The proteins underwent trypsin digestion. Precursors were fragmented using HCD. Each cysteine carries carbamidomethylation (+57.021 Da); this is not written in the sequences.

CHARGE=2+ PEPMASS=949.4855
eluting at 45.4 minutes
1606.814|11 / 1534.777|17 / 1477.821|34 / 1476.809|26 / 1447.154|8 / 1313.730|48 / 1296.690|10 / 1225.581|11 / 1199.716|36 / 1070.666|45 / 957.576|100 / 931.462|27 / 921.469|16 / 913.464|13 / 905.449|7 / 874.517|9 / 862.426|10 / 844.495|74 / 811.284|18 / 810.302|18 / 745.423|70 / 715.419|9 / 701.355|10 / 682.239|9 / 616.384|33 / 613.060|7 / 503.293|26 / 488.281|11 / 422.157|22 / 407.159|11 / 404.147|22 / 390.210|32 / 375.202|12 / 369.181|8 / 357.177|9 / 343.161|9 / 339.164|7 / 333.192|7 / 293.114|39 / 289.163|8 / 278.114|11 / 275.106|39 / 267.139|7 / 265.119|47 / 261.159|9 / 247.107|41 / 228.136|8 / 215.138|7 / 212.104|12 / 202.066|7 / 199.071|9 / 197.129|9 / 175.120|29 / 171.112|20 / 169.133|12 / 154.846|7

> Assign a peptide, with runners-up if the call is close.
EYEYNELLVELLTNR (prob. 0.99)

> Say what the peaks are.
y1 (175.120) | y2 (289.163) | y3 (390.210) | y4 (503.293) | y5 (616.384) | y6 (745.423) | y7 (844.495) | y8 (957.576) | y9 (1070.666) | y10 (1199.716) | y11 (1313.730) | y12 (1476.809) | b2 (293.114) | b3 (422.157) | b2-H2O (275.106) | b3-H2O (404.147) | b5-NH3 (682.239) | b6-H2O (810.302) | b6-NH3 (811.284) | a2 (265.119) | internal LT-H2O (197.129) | internal LT (215.138) | internal YN (278.114) | internal NEL-H2O (339.164) | internal NEL (357.177) | internal EYN (407.159) | y12 isotope (1477.821)

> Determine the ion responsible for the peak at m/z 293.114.
m/z 293.114 = b2; the first 2 residues (EY), charge 1+.

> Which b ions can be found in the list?
b2 and b3.

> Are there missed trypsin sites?
None were missed.